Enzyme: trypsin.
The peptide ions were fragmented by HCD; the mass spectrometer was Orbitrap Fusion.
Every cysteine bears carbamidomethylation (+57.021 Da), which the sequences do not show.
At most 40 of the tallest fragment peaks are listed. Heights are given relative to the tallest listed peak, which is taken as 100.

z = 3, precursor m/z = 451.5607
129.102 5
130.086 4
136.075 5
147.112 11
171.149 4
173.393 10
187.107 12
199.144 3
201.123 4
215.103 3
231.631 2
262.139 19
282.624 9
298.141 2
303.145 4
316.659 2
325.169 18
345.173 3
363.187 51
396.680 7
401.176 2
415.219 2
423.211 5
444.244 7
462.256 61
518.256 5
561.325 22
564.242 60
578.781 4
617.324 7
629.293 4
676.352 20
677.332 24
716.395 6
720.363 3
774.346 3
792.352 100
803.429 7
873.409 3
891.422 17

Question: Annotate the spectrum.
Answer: y1-H2O at 129.102, y1-NH3 at 130.086, immonium Y at 136.075, y1 at 147.112, internal-VV-CO at 171.149, internal-VV at 199.144, internal-VT at 201.123, internal-DV at 215.103, y4 2+ at 231.631, y2 at 262.139, b4 2+ at 282.624, b2-NH3 at 303.145, y3-H2O at 345.173, y3 at 363.187, b6 2+ at 396.680, internal-RED at 401.176, internal-DVVT at 415.219, y4-H2O at 444.244, y4 at 462.256, y5 at 561.325, b4 at 564.242, y6 at 676.352, b5 at 677.332, b6-H2O at 774.346, b6 at 792.352, b7-H2O at 873.409, b7 at 891.422

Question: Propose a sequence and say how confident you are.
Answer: YREDLDVVTDK
Assignment confidence: firm, 99%
Likely co-fragmented peptide: VSVVDEVR (2+, m/z 451.75): b2 at 187.107, y4 at 518.256, y5 at 617.324, y6 at 716.395, y7 at 803.429